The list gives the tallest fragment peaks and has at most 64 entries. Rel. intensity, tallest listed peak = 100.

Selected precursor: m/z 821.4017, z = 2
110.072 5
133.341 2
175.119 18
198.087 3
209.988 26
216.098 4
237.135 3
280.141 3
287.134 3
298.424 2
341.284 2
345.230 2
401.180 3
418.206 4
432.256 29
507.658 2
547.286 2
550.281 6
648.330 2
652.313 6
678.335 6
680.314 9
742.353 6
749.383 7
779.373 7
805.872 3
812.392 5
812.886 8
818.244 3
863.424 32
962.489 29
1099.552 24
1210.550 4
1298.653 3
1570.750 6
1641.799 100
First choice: none found

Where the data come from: Sample origin: Bacillus subtilis subsp. subtilis str. 168. The sample: strain: 168. The peptides come from proteins digested with trypsin. MS/MS acquired on Q Exactive.